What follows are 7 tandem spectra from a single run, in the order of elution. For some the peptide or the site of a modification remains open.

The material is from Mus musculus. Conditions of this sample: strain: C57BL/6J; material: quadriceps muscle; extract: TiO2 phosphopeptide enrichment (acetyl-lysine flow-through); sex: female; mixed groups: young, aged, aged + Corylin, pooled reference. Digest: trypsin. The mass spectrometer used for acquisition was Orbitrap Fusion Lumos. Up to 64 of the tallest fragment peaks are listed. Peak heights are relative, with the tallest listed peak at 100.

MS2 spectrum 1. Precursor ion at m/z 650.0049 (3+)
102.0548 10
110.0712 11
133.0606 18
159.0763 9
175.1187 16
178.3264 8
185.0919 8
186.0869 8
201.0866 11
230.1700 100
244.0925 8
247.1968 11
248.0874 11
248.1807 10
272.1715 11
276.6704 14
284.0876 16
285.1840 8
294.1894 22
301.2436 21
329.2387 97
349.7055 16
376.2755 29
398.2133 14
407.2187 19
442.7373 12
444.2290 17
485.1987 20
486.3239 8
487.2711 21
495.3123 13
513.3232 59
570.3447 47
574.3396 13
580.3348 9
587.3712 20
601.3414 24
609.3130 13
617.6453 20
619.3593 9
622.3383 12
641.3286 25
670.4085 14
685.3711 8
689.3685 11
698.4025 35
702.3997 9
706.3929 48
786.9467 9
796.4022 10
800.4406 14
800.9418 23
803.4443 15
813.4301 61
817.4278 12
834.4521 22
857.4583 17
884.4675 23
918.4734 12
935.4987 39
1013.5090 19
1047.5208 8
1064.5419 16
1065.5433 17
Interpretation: (tmt)-VPSGQN(deam)AETQK(tmt)TDN (prob. 0.99)
Mass error: -1.1 ppm
Explained intensity: 67%
Organism: Mus musculus
Measured neutral mass: 1946.993 Da
Matched peaks: 230.1700 [cleaved tag], 329.2387 [b1], 813.4301 [b6], 513.3232 [b3], 706.3929 [y4], 570.3447 [b4], 935.4987 [y6], 698.4025 [b5], 800.9418 [b11^2 iso1], 884.4675 [b7], 834.4521 [y5], 301.2436 [a1], 587.3712 [TQK(tmt) internal], 485.1987 [PSGQN(deam) internal], 1013.5090 [b8], 133.0606 [y1], 1065.5433 [y7 iso1], 1064.5419 [y7], 800.4406 [b11^2], 670.4085 [a5], 574.3396 [K(tmt)TD internal], 495.3123 [b3-H2O], 817.4278 [y5-NH3], 918.4734 [y6-NH3], 248.0874 [y2], 689.3685 [y4-NH3], 201.0866 [AE internal], 102.0548 [E immonium], 796.4022 [b6-NH3], 702.3997 [QK(tmt)TD internal], 186.0869 [GQ internal], 244.0925 [QN(deam) internal], 486.3239 [QK(tmt) internal], 1047.5208 [y7-NH3], 185.0919 [PS internal]

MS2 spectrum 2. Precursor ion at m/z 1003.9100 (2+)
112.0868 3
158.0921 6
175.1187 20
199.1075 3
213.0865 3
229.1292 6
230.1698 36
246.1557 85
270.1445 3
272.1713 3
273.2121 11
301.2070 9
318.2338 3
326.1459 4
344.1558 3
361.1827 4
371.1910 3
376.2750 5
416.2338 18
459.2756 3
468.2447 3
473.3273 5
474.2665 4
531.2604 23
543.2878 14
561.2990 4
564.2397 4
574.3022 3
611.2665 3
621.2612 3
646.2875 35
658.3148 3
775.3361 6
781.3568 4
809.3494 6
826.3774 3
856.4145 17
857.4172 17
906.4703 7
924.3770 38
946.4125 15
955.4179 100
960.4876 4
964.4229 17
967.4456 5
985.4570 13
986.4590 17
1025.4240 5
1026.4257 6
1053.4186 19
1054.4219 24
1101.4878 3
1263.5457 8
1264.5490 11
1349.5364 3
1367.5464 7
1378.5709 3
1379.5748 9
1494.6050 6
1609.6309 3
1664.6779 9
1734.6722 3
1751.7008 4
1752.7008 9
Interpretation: (tmt)-ADDDYDEPTDS(ph)LDAR (prob. 0.85) / (tmt)-ADDDYDEPT(ph)DSLDAR (prob. 0.10)
Mass error: +3.1 ppm
Explained intensity: 62%
Organism: Mus musculus
Measured neutral mass: 2005.805 Da
Matched peaks (top candidate): 246.1557 [y2], 924.3770 [b6], 230.1698 [cleaved tag], 646.2875 [b4], 1054.4219 [b7 iso1], 531.2604 [b3], 175.1187 [y1], 1053.4186 [b7], 416.2338 [b2], 857.4172 [y8-H3PO4 iso1], 856.4145 [y8-H3PO4], 543.2878 [y5-H3PO4], 985.4570 [y9-H3PO4], 273.2121 [a1], 1264.5490 [y11-H3PO4 iso1], 301.2070 [b1], 1263.5457 [y11-H3PO4], 229.1292 [y2-NH3], 158.0921 [y1-NH3], 809.3494 [b5], 1026.4257 [a7 iso1], 1025.4240 [a7], 474.2665 [y4], 361.1827 [y3], 781.3568 [a5], 344.1558 [y3-NH3], 199.1075 [PT internal], 112.0868 [R-NH3 immonium], 658.3148 [y6-H3PO4], 1378.5709 [y12-H3PO4]

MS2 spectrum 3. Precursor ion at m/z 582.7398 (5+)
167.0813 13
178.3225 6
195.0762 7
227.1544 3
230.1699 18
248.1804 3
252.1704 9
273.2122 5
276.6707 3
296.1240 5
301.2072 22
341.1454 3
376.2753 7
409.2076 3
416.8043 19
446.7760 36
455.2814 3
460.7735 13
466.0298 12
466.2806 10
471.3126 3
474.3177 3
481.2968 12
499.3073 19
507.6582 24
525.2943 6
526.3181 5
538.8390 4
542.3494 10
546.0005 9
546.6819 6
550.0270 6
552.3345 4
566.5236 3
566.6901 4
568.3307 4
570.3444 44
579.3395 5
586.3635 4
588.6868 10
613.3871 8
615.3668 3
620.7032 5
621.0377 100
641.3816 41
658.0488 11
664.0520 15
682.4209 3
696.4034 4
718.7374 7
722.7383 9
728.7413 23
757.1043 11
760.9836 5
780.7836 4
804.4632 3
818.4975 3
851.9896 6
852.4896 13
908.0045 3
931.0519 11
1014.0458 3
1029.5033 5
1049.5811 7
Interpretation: (tmt)-APTAALS(-h2o)PEPQDSK(tmt)EDVK(tmt)K(tmt) (prob. 0.80)
Measured neutral mass: 2908.663 Da
Matched peaks: 621.0377 [y10^3], 570.3444 [b4], 641.3816 [b5], 507.6582 [y7^3], 301.2072 [b1], 499.3073 [b3], 416.8043 [y3^2], 230.1699 [cleaved tag], 664.0520 [y11^3], 167.0813 [S(-h2o)P internal], 481.2968 [b3-H2O], 931.0519 [y10^2], 757.1043 [y14^3], 588.6868 [y9^3], 542.3494 [a4], 546.0005 [y8^3], 613.3871 [a5], 1049.5811 [b9], 376.2753 [y1], 296.1240 [S(-h2o)PE internal], 579.3395 [p-NH3^5], 760.9836 [y7^2], 273.2122 [a1], 552.3345 [b4-H2O], 696.4034 [y12^3], 538.8390 [y5^2], 780.7836 [y15^3], 804.4632 [y16^3], 409.2076 [LS(-h2o)PE internal], 341.1454 [PQD internal], 471.3126 [a3], 818.4975 [y8^2], 474.3177 [y4^2]

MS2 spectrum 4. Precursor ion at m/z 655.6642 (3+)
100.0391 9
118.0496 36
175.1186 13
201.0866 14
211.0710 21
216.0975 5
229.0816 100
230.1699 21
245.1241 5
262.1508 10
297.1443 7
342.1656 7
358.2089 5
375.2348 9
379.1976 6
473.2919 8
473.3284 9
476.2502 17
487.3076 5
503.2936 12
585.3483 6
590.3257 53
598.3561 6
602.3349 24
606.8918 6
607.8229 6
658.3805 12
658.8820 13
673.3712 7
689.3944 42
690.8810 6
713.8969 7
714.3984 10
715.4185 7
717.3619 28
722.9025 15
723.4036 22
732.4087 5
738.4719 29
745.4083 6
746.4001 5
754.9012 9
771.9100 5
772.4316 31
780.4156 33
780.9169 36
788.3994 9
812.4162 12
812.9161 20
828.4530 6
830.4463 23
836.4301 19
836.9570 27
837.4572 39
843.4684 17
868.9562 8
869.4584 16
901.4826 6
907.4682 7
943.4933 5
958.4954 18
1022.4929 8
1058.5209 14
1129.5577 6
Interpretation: (tmt)-QLDEK(succ)DAM(ox)VSQLSR (prob. 0.90)
Mass error: -0.8 ppm
Explained intensity: 29%
Organism: Mus musculus
Measured neutral mass: 1963.971 Da
Matched peaks: 590.3257 [y5], 689.3944 [y6], 772.4316 [y7-CH4SO], 230.1699 [cleaved tag], 836.4301 [y7], 958.4954 [y9-CH4SO], 843.4684 [y8-CH4SO], 1058.5209 [b6], 175.1186 [y1], 503.2936 [y4], 262.1508 [y2], 375.2348 [y3], 1022.4929 [y9], 907.4682 [y8], 1129.5577 [b7], 245.1241 [y2-NH3], 358.2089 [y3-NH3], 943.4933 [b5]

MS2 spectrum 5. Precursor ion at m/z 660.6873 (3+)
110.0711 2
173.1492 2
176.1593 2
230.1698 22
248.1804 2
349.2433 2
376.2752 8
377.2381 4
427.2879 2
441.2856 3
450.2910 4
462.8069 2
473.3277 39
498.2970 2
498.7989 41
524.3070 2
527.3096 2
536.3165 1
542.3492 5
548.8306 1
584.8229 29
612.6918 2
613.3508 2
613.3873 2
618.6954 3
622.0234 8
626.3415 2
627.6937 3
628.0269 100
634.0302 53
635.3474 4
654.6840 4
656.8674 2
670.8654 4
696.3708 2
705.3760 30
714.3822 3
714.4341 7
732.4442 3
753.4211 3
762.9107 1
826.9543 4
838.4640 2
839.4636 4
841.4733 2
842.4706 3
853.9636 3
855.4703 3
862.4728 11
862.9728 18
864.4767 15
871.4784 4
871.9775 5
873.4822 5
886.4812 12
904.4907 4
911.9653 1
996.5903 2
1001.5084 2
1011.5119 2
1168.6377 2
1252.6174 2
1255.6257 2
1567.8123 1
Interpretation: (tmt)-FFK(tmt)N(deam)GDT(ph)ASPK(tmt) (prob. 0.90)
Mass error: +1.4 ppm
Explained intensity: 61%
Organism: Mus musculus
Measured neutral mass: 1979.040 Da
Matched peaks: 628.0269 [p-H3PO4^3], 498.7989 [b4^2], 473.3277 [y2], 705.3760 [b9-H3PO4^2], 584.8229 [b6^2], 230.1698 [cleaved tag], 886.4812 [y7-H3PO4], 376.2752 [y1], 714.4341 [y5-H3PO4], 542.3492 [y3-H2O], 377.2381 [b1], 654.6840 [p-H2O^3], 441.2856 [b3^2], 753.4211 [y10-H3PO4^2], 996.5903 [b4], 613.3873 [y4-H2O], 1001.5084 [y8-H3PO4], 527.3096 [b5^2], 524.3070 [b2], 626.3415 [b7-H3PO4^2], 349.2433 [a1], 1168.6377 [b6]

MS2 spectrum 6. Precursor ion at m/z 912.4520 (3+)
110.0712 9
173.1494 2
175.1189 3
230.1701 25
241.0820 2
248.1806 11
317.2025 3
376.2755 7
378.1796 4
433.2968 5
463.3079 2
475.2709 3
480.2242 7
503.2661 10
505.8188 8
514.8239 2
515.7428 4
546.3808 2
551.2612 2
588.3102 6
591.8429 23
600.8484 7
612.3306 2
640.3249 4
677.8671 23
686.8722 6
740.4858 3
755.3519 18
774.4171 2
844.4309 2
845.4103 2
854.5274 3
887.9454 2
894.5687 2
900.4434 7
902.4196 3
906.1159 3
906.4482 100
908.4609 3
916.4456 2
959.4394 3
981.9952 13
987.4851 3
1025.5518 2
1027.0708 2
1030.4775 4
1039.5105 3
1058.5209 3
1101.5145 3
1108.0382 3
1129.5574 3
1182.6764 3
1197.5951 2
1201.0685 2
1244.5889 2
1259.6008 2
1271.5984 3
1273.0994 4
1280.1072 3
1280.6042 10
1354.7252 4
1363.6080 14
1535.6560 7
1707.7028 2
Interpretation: (tmt)-SGEHDFGAAVDGDGDRNM(ox)ILGK(tmt) (prob. 0.75)
Measured neutral mass: 2734.334 Da
Matched peaks: 906.4482 [p-H2O^3], 230.1701 [cleaved tag], 755.3519 [b5], 981.9952 [y17-H2O^2], 503.2661 [b3], 110.0712 [H immonium], 376.2755 [y1], 480.2242 [b7^2], 433.2968 [y2], 640.3249 [b4], 1030.4775 [b8], 378.1796 [b5^2], 515.7428 [b8^2], 1039.5105 [y18-H2O^2], 317.2025 [b1], 475.2709 [a3], 959.4394 [b7], 1108.0382 [y19-H2O^2], 1101.5145 [b9], 908.4609 [y16-H2O^2], 902.4196 [b6], 546.3808 [y3], 1201.0685 [y21-H2O^2], 612.3306 [a4], 551.2612 [b9^2], 844.4309 [y14-H2O^2]

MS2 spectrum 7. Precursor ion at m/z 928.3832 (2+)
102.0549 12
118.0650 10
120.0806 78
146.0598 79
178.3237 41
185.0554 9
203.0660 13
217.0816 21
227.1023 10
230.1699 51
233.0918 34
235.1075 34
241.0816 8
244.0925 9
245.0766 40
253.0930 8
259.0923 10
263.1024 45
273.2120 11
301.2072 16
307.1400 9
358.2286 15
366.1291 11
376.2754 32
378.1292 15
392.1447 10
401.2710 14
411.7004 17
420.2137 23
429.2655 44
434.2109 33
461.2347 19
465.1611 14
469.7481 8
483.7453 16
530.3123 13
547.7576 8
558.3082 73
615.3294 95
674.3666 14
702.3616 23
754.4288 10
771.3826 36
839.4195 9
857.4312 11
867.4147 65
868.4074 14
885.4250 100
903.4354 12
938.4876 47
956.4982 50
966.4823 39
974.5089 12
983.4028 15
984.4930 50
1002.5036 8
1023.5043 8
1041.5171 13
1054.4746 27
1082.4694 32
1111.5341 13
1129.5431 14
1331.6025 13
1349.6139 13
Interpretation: (tmt)-AGAEGSS(ph)NVFSMFDQ (prob. 0.95)
Mass error: -9.7 ppm
Explained intensity: 52%
Organism: Mus musculus
Measured neutral mass: 1854.752 Da
Matched peaks: 885.4250 [b8-H3PO4], 615.3294 [b5], 120.0806 [F immonium], 558.3082 [b4], 230.1699 [cleaved tag], 984.4930 [b9-H3PO4], 263.1024 [FD internal], 429.2655 [b3], 245.0766 [y2-NH3], 771.3826 [b7-H3PO4], 235.1075 [FS internal], 1082.4694 [b9], 1054.4746 [a9], 702.3616 [b6], 301.2072 [b1], 358.2286 [b2], 983.4028 [b8], 674.3666 [a6], 401.2710 [a3], 530.3123 [a4], 102.0549 [E immonium], 273.2120 [a1], 392.1447 [y3-NH3], 244.0925 [y2-H2O]